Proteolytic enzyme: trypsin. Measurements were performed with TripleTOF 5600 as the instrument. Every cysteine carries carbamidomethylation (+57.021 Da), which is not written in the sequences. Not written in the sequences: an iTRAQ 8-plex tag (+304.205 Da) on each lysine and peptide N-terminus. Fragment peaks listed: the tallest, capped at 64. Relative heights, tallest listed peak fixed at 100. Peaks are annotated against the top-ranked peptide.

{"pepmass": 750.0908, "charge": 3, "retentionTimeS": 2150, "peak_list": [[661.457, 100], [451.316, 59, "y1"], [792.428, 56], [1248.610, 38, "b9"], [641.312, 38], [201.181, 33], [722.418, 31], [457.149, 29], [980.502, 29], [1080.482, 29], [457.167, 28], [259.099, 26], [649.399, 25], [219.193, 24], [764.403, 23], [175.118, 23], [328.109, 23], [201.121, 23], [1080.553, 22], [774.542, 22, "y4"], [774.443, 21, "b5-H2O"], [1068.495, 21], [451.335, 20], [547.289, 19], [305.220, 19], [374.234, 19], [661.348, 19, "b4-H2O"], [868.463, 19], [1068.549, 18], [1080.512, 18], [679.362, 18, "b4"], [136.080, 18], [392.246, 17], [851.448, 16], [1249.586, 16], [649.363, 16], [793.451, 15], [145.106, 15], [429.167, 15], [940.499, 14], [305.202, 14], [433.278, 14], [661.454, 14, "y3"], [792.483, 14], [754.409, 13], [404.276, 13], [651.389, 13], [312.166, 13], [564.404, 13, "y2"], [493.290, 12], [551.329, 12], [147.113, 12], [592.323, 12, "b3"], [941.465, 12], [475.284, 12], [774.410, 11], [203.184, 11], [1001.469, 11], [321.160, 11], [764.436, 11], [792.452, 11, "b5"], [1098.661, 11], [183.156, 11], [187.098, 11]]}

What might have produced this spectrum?
ADTSIPDDELLIPLK (secure)

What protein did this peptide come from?
Selenoprotein O (Ahy_B09g099457, A0A444XUR1), residues 502 to 516 (not unique: other genes encoding it, 1).

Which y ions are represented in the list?
y1, y2, y3 and y4.

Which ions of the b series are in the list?
b3, b4, b5 and b9.